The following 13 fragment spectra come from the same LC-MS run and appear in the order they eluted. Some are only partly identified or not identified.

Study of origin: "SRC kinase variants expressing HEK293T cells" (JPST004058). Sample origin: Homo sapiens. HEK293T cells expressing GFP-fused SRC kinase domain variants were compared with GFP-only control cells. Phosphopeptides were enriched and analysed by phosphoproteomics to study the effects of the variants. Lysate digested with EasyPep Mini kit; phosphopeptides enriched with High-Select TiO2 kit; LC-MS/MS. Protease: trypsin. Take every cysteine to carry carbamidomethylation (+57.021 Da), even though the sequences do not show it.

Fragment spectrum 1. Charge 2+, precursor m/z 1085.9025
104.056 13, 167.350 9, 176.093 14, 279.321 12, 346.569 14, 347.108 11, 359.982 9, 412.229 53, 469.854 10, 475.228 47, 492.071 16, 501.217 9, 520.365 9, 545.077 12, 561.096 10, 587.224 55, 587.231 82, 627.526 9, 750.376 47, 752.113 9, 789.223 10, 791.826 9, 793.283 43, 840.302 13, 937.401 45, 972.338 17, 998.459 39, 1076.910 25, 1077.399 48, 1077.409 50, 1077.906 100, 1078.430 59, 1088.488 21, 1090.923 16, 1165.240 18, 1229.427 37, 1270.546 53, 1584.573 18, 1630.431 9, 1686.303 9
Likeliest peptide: EQEAEPEEQEEDS[+79.9663]SSDPR (30%); or EQEAEPEEQEEDSS[+79.9663]SDPR (15%); or EQEAEPEEQEEDSSS[+79.9663]DPR (10%)
Same sequence; the site is what is uncertain.
What each peak is (top candidate):
104.056 13 = unassigned, 167.350 9 = unassigned, 176.093 14 = unassigned, 279.321 12 = unassigned, 346.569 14 = unassigned, 347.108 11 = unassigned, 359.982 9 = unassigned, 412.229 53 = unassigned, 469.854 10 = unassigned, 475.228 47 = unassigned, 492.071 16 = unassigned, 501.217 9 = unassigned, 520.365 9 = unassigned, 545.077 12 = unassigned, 561.096 10 = unassigned, 587.224 55 = unassigned, 587.231 82 = b5, 627.526 9 = unassigned, 750.376 47 = unassigned, 752.113 9 = unassigned, 789.223 10 = unassigned, 791.826 9 = unassigned, 793.283 43 = unassigned, 840.302 13 = unassigned, 937.401 45 = unassigned, 972.338 17 = y8, 998.459 39 = unassigned, 1076.910 25 = prec-H2O++, 1077.399 48 = prec-NH3++, 1077.409 50 = prec-H2O++ isotope, 1077.906 100 = prec-H2O++ 2nd isotope, 1078.430 59 = unassigned, 1088.488 21 = unassigned, 1090.923 16 = unassigned, 1165.240 18 = unassigned, 1229.427 37 = y10, 1270.546 53 = unassigned, 1584.573 18 = y13, 1630.431 9 = unassigned, 1686.303 9 = unassigned

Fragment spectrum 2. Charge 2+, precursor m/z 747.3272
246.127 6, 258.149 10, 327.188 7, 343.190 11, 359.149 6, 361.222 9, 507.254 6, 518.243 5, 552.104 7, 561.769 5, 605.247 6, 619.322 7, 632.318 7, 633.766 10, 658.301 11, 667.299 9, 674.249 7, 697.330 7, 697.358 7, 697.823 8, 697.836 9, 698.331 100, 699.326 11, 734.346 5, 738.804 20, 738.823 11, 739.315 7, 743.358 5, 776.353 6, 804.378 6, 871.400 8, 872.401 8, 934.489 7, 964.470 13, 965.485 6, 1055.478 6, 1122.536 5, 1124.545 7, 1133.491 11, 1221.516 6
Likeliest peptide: CLSAAEEKYS[+79.9663]QK (90%)
What each peak is:
246.127 6 = a2, 258.149 10 = y2-NH3, 327.188 7 = unassigned, 343.190 11 = unassigned, 359.149 6 = unassigned, 361.222 9 = unassigned, 507.254 6 = y4-H3PO4, 518.243 5 = unassigned, 552.104 7 = unassigned, 561.769 5 = y10-H3PO4++, 605.247 6 = unassigned, 619.322 7 = unassigned, 632.318 7 = unassigned, 633.766 10 = unassigned, 658.301 11 = y11-H2O++, 667.299 9 = y11++, 674.249 7 = unassigned, 697.330 7 = unassigned, 697.358 7 = unassigned, 697.823 8 = unassigned, 697.836 9 = unassigned, 698.331 100 = prec-H3PO4++, 699.326 11 = unassigned, 734.346 5 = unassigned, 738.804 20 = prec-NH3++, 738.823 11 = unassigned, 739.315 7 = unassigned, 743.358 5 = unassigned, 776.353 6 = unassigned, 804.378 6 = unassigned, 871.400 8 = b8-H2O, 872.401 8 = b8-H2O isotope, 934.489 7 = unassigned, 964.470 13 = y8-H3PO4, 965.485 6 = unassigned, 1055.478 6 = unassigned, 1122.536 5 = y10-H3PO4, 1124.545 7 = unassigned, 1133.491 11 = y9, 1221.516 6 = unassigned

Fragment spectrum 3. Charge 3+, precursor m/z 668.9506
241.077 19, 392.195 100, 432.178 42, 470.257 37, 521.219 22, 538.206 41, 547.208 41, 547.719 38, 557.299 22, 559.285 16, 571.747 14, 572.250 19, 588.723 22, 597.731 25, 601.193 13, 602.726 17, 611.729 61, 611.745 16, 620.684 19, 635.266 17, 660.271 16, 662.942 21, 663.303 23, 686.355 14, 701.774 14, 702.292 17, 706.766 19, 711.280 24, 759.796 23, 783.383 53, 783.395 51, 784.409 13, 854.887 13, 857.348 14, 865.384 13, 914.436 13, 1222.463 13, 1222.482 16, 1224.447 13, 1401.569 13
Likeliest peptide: TPS[+79.9663]PKEEDEEPESPPEK (80%); or T[+79.9663]PSPKEEDEEPESPPEK (10%)
Same sequence; the site is what is uncertain.
From protein: Nuclear ubiquitous casein and cyclin-dependent kinase substrate 1 (NUCKS1, Q9H1E3)
What each peak is (top candidate):
241.077 19 = unassigned, 392.195 100 = y7++, 432.178 42 = unassigned, 470.257 37 = y4, 521.219 22 = unassigned, 538.206 41 = b9-H2O++, 547.208 41 = b9++, 547.719 38 = unassigned, 557.299 22 = y5, 559.285 16 = unassigned, 571.747 14 = unassigned, 572.250 19 = unassigned, 588.723 22 = unassigned, 597.731 25 = unassigned, 601.193 13 = unassigned, 602.726 17 = b10-H2O++, 611.729 61 = b10++, 611.745 16 = unassigned, 620.684 19 = unassigned, 635.266 17 = y16+++, 660.271 16 = unassigned, 662.942 21 = prec-H2O+++, 663.303 23 = unassigned, 686.355 14 = unassigned, 701.774 14 = unassigned, 702.292 17 = b6-H2O, 706.766 19 = unassigned, 711.280 24 = unassigned, 759.796 23 = unassigned, 783.383 53 = y7, 783.395 51 = unassigned, 784.409 13 = unassigned, 854.887 13 = y15-H3PO4++, 857.348 14 = unassigned, 865.384 13 = unassigned, 914.436 13 = unassigned, 1222.463 13 = b10, 1222.482 16 = unassigned, 1224.447 13 = unassigned, 1401.569 13 = unassigned

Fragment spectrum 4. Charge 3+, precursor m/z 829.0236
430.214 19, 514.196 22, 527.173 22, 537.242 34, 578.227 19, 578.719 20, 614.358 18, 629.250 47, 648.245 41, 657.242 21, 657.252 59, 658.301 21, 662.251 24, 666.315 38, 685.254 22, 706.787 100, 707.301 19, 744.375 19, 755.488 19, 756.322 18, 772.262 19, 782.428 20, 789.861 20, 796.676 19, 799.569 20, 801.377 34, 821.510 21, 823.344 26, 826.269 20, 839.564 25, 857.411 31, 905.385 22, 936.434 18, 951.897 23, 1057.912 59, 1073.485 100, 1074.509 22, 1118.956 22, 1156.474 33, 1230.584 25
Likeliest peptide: S[+79.9663]REQSSEAAETGVSENEENPVR (40%); or SREQS[+79.9663]SEAAETGVSENEENPVR (25%); or SREQSS[+79.9663]EAAETGVSENEENPVR (20%)
Same sequence; the site is what is uncertain.
From protein: Sister chromatid cohesion protein PDS5 homolog A (PDS5A, Q29RF7)
What each peak is (top candidate):
430.214 19 = unassigned, 514.196 22 = unassigned, 527.173 22 = unassigned, 537.242 34 = y9++, 578.227 19 = b10++, 578.719 20 = unassigned, 614.358 18 = unassigned, 629.250 47 = unassigned, 648.245 41 = b12-H2O++, 657.242 21 = unassigned, 657.252 59 = b12++, 658.301 21 = unassigned, 662.251 24 = unassigned, 666.315 38 = unassigned, 685.254 22 = unassigned, 706.787 100 = b13++, 707.301 19 = unassigned, 744.375 19 = unassigned, 755.488 19 = unassigned, 756.322 18 = unassigned, 772.262 19 = unassigned, 782.428 20 = unassigned, 789.861 20 = unassigned, 796.676 19 = unassigned, 799.569 20 = unassigned, 801.377 34 = y15++, 821.510 21 = unassigned, 823.344 26 = prec-NH3+++, 826.269 20 = unassigned, 839.564 25 = unassigned, 857.411 31 = y7, 905.385 22 = unassigned, 936.434 18 = unassigned, 951.897 23 = b18-H3PO4++, 1057.912 59 = b19++, 1073.485 100 = y9, 1074.509 22 = unassigned, 1118.956 22 = unassigned, 1156.474 33 = unassigned, 1230.584 25 = unassigned

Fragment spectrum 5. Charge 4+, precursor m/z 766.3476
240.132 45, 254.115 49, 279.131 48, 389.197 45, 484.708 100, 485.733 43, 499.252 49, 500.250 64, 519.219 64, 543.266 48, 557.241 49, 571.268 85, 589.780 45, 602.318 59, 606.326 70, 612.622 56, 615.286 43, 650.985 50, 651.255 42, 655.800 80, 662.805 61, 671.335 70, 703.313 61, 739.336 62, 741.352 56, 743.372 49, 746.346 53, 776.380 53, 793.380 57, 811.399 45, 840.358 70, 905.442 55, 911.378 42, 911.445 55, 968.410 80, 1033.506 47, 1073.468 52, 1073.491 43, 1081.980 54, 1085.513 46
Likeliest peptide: EELQANGSAPAADKEEPAAAGSGAAS[+79.9663]PSAAEK (90%)
From protein: Myristoylated alanine-rich C-kinase substrate (MARCKS, P29966)
What each peak is:
240.132 45 = int APA, 254.115 49 = unassigned, 279.131 48 = unassigned, 389.197 45 = unassigned, 484.708 100 = y10++, 485.733 43 = unassigned, 499.252 49 = unassigned, 500.250 64 = unassigned, 519.219 64 = y11-H2O++, 543.266 48 = y13-H3PO4++, 557.241 49 = unassigned, 571.268 85 = b5, 589.780 45 = unassigned, 602.318 59 = y6, 606.326 70 = unassigned, 612.622 56 = unassigned, 615.286 43 = unassigned, 650.985 50 = unassigned, 651.255 42 = unassigned, 655.800 80 = unassigned, 662.805 61 = unassigned, 671.335 70 = y7-H3PO4, 703.313 61 = y16-NH3++, 739.336 62 = unassigned, 741.352 56 = unassigned, 743.372 49 = unassigned, 746.346 53 = unassigned, 776.380 53 = unassigned, 793.380 57 = unassigned, 811.399 45 = unassigned, 840.358 70 = y8, 905.442 55 = unassigned, 911.378 42 = y9, 911.445 55 = unassigned, 968.410 80 = y10, 1033.506 47 = unassigned, 1073.468 52 = y23-NH3++, 1073.491 43 = unassigned, 1081.980 54 = y23++, 1085.513 46 = y13-H3PO4

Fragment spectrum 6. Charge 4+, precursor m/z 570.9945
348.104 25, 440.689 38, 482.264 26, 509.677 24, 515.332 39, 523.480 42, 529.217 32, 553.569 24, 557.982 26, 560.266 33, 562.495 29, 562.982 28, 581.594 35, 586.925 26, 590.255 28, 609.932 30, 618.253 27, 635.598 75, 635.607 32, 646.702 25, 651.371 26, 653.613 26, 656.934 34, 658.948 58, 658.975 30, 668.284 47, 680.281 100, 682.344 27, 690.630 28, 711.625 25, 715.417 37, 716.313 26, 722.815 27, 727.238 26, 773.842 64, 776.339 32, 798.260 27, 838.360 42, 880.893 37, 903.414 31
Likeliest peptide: LESEM[+15.9949]EDAY[+79.9663]HEHQANLLR (60%)
What each peak is:
348.104 25 = unassigned, 440.689 38 = unassigned, 482.264 26 = unassigned, 509.677 24 = unassigned, 515.332 39 = y4, 523.480 42 = unassigned, 529.217 32 = unassigned, 553.569 24 = unassigned, 557.982 26 = unassigned, 560.266 33 = unassigned, 562.495 29 = unassigned, 562.982 28 = unassigned, 581.594 35 = unassigned, 586.925 26 = unassigned, 590.255 28 = unassigned, 609.932 30 = unassigned, 618.253 27 = unassigned, 635.598 75 = unassigned, 635.607 32 = unassigned, 646.702 25 = unassigned, 651.371 26 = unassigned, 653.613 26 = unassigned, 656.934 34 = unassigned, 658.948 58 = unassigned, 658.975 30 = unassigned, 668.284 47 = unassigned, 680.281 100 = y16+++, 682.344 27 = unassigned, 690.630 28 = unassigned, 711.625 25 = unassigned, 715.417 37 = unassigned, 716.313 26 = unassigned, 722.815 27 = unassigned, 727.238 26 = unassigned, 773.842 64 = y12++, 776.339 32 = unassigned, 798.260 27 = unassigned, 838.360 42 = y13++, 880.893 37 = unassigned, 903.414 31 = unassigned

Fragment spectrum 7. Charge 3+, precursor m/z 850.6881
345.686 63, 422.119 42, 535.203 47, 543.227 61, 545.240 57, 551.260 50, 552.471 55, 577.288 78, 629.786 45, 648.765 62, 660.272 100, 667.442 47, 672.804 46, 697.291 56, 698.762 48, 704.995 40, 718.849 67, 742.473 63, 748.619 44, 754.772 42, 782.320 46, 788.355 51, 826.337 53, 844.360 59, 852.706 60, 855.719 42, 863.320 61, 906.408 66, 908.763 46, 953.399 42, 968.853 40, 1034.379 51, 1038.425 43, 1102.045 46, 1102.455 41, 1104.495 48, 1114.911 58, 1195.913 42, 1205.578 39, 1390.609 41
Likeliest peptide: REDEEESLNEVGY[+79.9663]DDIGGCRK (50%); or REDEEES[+79.9663]LNEVGYDDIGGCRK (10%)
Same sequence; the site is what is uncertain.
What each peak is (top candidate):
345.686 63 = y6++, 422.119 42 = unassigned, 535.203 47 = unassigned, 543.227 61 = b9-NH3++, 545.240 57 = unassigned, 551.260 50 = unassigned, 552.471 55 = unassigned, 577.288 78 = y5, 629.786 45 = unassigned, 648.765 62 = unassigned, 660.272 100 = y11++, 667.442 47 = unassigned, 672.804 46 = unassigned, 697.291 56 = unassigned, 698.762 48 = unassigned, 704.995 40 = unassigned, 718.849 67 = unassigned, 742.473 63 = unassigned, 748.619 44 = unassigned, 754.772 42 = unassigned, 782.320 46 = unassigned, 788.355 51 = unassigned, 826.337 53 = unassigned, 844.360 59 = unassigned, 852.706 60 = unassigned, 855.719 42 = unassigned, 863.320 61 = unassigned, 906.408 66 = unassigned, 908.763 46 = unassigned, 953.399 42 = unassigned, 968.853 40 = unassigned, 1034.379 51 = unassigned, 1038.425 43 = unassigned, 1102.045 46 = unassigned, 1102.455 41 = b9, 1104.495 48 = unassigned, 1114.911 58 = unassigned, 1195.913 42 = unassigned, 1205.578 39 = unassigned, 1390.609 41 = unassigned

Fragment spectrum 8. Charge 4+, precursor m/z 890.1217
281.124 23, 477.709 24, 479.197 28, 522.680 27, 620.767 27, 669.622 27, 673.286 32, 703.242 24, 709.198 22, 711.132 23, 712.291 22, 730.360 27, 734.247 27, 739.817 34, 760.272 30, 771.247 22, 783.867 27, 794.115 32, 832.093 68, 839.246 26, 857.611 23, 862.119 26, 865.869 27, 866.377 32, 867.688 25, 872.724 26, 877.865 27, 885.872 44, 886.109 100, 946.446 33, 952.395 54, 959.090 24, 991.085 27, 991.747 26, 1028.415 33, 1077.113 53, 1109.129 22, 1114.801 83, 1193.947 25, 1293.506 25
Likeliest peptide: DTNQEDGVIISEHGEDEMDMES[+79.9663]EKEEEKPK (30%); or DTNQEDGVIIS[+79.9663]EHGEDEMDMESEKEEEKPK (25%)
Same sequence; the site is what is uncertain.
What each peak is (top candidate):
281.124 23 = unassigned, 477.709 24 = unassigned, 479.197 28 = unassigned, 522.680 27 = unassigned, 620.767 27 = unassigned, 669.622 27 = unassigned, 673.286 32 = unassigned, 703.242 24 = b6, 709.198 22 = unassigned, 711.132 23 = unassigned, 712.291 22 = unassigned, 730.360 27 = unassigned, 734.247 27 = unassigned, 739.817 34 = b14-NH3++, 760.272 30 = b7, 771.247 22 = unassigned, 783.867 27 = unassigned, 794.115 32 = unassigned, 832.093 68 = unassigned, 839.246 26 = unassigned, 857.611 23 = unassigned, 862.119 26 = unassigned, 865.869 27 = unassigned, 866.377 32 = unassigned, 867.688 25 = unassigned, 872.724 26 = unassigned, 877.865 27 = unassigned, 885.872 44 = prec-NH3++++, 886.109 100 = unassigned, 946.446 33 = unassigned, 952.395 54 = y24+++, 959.090 24 = unassigned, 991.085 27 = unassigned, 991.747 26 = unassigned, 1028.415 33 = unassigned, 1077.113 53 = unassigned, 1109.129 22 = unassigned, 1114.801 83 = unassigned, 1193.947 25 = unassigned, 1293.506 25 = y21++

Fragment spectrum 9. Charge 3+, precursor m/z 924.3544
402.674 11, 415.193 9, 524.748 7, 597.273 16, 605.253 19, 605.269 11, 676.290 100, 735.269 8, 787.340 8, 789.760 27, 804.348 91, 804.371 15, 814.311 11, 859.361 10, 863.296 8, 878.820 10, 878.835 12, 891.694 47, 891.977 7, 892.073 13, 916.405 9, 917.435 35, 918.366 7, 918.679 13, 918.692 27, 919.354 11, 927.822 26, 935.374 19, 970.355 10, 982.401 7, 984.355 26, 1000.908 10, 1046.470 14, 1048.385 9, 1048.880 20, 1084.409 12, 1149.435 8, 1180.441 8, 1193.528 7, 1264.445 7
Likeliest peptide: GAASQARGS[+79.9663]DS[+79.9663]EDGEFEIQAEDDAR (50%); or GAAS[+79.9663]QARGS[+79.9663]DSEDGEFEIQAEDDAR (20%); or GAAS[+79.9663]QARGSDS[+79.9663]EDGEFEIQAEDDAR (20%)
Same sequence; the site is what is uncertain.
From protein: ATP-dependent RNA helicase DDX54 (DDX54, Q8TDD1)
What each peak is (top candidate):
402.674 11 = y7++, 415.193 9 = b5, 524.748 7 = unassigned, 597.273 16 = y10++, 605.253 19 = y5, 605.269 11 = unassigned, 676.290 100 = y6, 735.269 8 = unassigned, 787.340 8 = unassigned, 789.760 27 = b15++, 804.348 91 = y7, 804.371 15 = unassigned, 814.311 11 = b16-H3PO4++, 859.361 10 = unassigned, 863.296 8 = b16++, 878.820 10 = b17-H3PO4++, 878.835 12 = unassigned, 891.694 47 = prec-H3PO4+++, 891.977 7 = unassigned, 892.073 13 = unassigned, 916.405 9 = unassigned, 917.435 35 = y8, 918.366 7 = prec-H2O+++, 918.679 13 = prec-NH3+++, 918.692 27 = unassigned, 919.354 11 = unassigned, 927.822 26 = b17++, 935.374 19 = b18-H3PO4++, 970.355 10 = unassigned, 982.401 7 = unassigned, 984.355 26 = b18++, 1000.908 10 = unassigned, 1046.470 14 = y9, 1048.385 9 = b19++, 1048.880 20 = b19++ isotope, 1084.409 12 = unassigned, 1149.435 8 = unassigned, 1180.441 8 = unassigned, 1193.528 7 = y10, 1264.445 7 = unassigned

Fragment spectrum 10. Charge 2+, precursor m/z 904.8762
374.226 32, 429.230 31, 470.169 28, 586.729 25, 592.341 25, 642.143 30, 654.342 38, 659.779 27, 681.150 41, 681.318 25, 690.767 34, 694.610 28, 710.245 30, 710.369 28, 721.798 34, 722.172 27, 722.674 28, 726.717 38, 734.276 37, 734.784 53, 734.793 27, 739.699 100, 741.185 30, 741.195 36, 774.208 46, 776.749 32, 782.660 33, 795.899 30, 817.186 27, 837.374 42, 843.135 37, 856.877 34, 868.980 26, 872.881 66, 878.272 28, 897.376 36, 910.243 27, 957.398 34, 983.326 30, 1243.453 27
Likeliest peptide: DLISHDEM[+15.9949]FS[+79.9663]DIYK (75%); or DLISHDEM[+15.9949]FSDIY[+79.9663]K (15%)
Same sequence; the site is what is uncertain.
From protein: Translationally-controlled tumor protein (TPT1, P13693)
What each peak is (top candidate):
374.226 32 = unassigned, 429.230 31 = b4, 470.169 28 = unassigned, 586.729 25 = unassigned, 592.341 25 = unassigned, 642.143 30 = unassigned, 654.342 38 = unassigned, 659.779 27 = unassigned, 681.150 41 = unassigned, 681.318 25 = b6, 690.767 34 = y10++, 694.610 28 = unassigned, 710.245 30 = unassigned, 710.369 28 = unassigned, 721.798 34 = unassigned, 722.172 27 = unassigned, 722.674 28 = unassigned, 726.717 38 = unassigned, 734.276 37 = y11++, 734.784 53 = y11++ isotope, 734.793 27 = unassigned, 739.699 100 = unassigned, 741.185 30 = unassigned, 741.195 36 = unassigned, 774.208 46 = unassigned, 776.749 32 = unassigned, 782.660 33 = unassigned, 795.899 30 = unassigned, 817.186 27 = unassigned, 837.374 42 = unassigned, 843.135 37 = unassigned, 856.877 34 = unassigned, 868.980 26 = unassigned, 872.881 66 = unassigned, 878.272 28 = unassigned, 897.376 36 = unassigned, 910.243 27 = unassigned, 957.398 34 = b8, 983.326 30 = unassigned, 1243.453 27 = y9

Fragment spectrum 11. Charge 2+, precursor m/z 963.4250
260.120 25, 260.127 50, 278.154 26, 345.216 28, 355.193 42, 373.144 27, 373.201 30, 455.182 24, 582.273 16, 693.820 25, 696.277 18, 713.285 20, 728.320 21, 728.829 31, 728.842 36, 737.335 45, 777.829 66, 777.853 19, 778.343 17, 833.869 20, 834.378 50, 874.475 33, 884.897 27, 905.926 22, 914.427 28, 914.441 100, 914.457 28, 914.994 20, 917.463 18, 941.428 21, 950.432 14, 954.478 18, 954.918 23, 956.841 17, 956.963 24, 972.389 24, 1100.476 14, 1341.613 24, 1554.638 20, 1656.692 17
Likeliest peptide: SATLPY[+79.9663]IKQEEFS[+79.9663]PR (90%)
From protein: Nuclear receptor corepressor 1 (NCOR1, O75376)
What each peak is:
260.120 25 = unassigned, 260.127 50 = b3, 278.154 26 = unassigned, 345.216 28 = a4, 355.193 42 = b4-H2O, 373.144 27 = unassigned, 373.201 30 = b4, 455.182 24 = unassigned, 582.273 16 = int PY[+79.9663]IK, 693.820 25 = unassigned, 696.277 18 = unassigned, 713.285 20 = b6, 728.320 21 = unassigned, 728.829 31 = unassigned, 728.842 36 = unassigned, 737.335 45 = unassigned, 777.829 66 = unassigned, 777.853 19 = unassigned, 778.343 17 = unassigned, 833.869 20 = y12++, 834.378 50 = unassigned, 874.475 33 = unassigned, 884.897 27 = unassigned, 905.926 22 = unassigned, 914.427 28 = unassigned, 914.441 100 = prec-H3PO4++, 914.457 28 = unassigned, 914.994 20 = unassigned, 917.463 18 = unassigned, 941.428 21 = unassigned, 950.432 14 = unassigned, 954.478 18 = b8, 954.918 23 = prec-NH3++, 956.841 17 = unassigned, 956.963 24 = unassigned, 972.389 24 = y7, 1100.476 14 = y8, 1341.613 24 = unassigned, 1554.638 20 = unassigned, 1656.692 17 = unassigned

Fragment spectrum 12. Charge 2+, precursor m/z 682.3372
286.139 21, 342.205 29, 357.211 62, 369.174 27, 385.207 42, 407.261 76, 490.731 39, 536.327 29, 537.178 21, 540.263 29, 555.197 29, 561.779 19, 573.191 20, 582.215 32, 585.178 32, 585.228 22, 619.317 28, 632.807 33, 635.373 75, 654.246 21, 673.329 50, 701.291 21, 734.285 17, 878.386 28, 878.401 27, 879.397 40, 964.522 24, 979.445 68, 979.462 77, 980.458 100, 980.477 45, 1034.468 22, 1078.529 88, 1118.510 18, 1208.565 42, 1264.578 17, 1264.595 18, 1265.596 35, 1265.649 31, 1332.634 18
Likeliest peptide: VGEVTY[+79.9663]VELFK (90%)
From protein: Myelin expression factor 2 (MYEF2, Q9P2K5)
What each peak is:
286.139 21 = b3, 342.205 29 = unassigned, 357.211 62 = a4, 369.174 27 = unassigned, 385.207 42 = b4, 407.261 76 = y3, 490.731 39 = unassigned, 536.327 29 = unassigned, 537.178 21 = unassigned, 540.263 29 = unassigned, 555.197 29 = unassigned, 561.779 19 = unassigned, 573.191 20 = int EVTY[+79.9663], 582.215 32 = unassigned, 585.178 32 = unassigned, 585.228 22 = int Y[+79.9663]VEL, 619.317 28 = unassigned, 632.807 33 = y10++, 635.373 75 = y5, 654.246 21 = unassigned, 673.329 50 = prec-H2O++, 701.291 21 = unassigned, 734.285 17 = unassigned, 878.386 28 = unassigned, 878.401 27 = y6, 879.397 40 = unassigned, 964.522 24 = unassigned, 979.445 68 = unassigned, 979.462 77 = y7, 980.458 100 = unassigned, 980.477 45 = unassigned, 1034.468 22 = unassigned, 1078.529 88 = y8, 1118.510 18 = unassigned, 1208.565 42 = unassigned, 1264.578 17 = y10, 1264.595 18 = unassigned, 1265.596 35 = unassigned, 1265.649 31 = unassigned, 1332.634 18 = unassigned

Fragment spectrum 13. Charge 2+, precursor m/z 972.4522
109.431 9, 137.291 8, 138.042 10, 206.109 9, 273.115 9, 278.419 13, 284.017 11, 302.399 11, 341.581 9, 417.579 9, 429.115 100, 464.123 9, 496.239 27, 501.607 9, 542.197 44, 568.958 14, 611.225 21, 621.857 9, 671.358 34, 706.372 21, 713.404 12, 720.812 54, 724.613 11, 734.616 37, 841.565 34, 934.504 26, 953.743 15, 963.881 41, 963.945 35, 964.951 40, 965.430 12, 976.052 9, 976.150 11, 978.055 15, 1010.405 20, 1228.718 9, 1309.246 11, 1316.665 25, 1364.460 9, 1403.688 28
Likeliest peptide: GQY[+79.9663]ISPFHDIPIYADK (90%)
From protein: Inorganic pyrophosphatase (PPA1, Q15181)
What each peak is:
109.431 9 = unassigned, 137.291 8 = unassigned, 138.042 10 = unassigned, 206.109 9 = unassigned, 273.115 9 = unassigned, 278.419 13 = unassigned, 284.017 11 = unassigned, 302.399 11 = unassigned, 341.581 9 = unassigned, 417.579 9 = unassigned, 429.115 100 = b3, 464.123 9 = unassigned, 496.239 27 = y4, 501.607 9 = unassigned, 542.197 44 = b4, 568.958 14 = unassigned, 611.225 21 = b5-H2O, 621.857 9 = unassigned, 671.358 34 = unassigned, 706.372 21 = y6, 713.404 12 = unassigned, 720.812 54 = unassigned, 724.613 11 = unassigned, 734.616 37 = unassigned, 841.565 34 = unassigned, 934.504 26 = unassigned, 953.743 15 = unassigned, 963.881 41 = unassigned, 963.945 35 = prec-NH3++, 964.951 40 = unassigned, 965.430 12 = unassigned, 976.052 9 = unassigned, 976.150 11 = unassigned, 978.055 15 = unassigned, 1010.405 20 = b8, 1228.718 9 = unassigned, 1309.246 11 = unassigned, 1316.665 25 = unassigned, 1364.460 9 = unassigned, 1403.688 28 = unassigned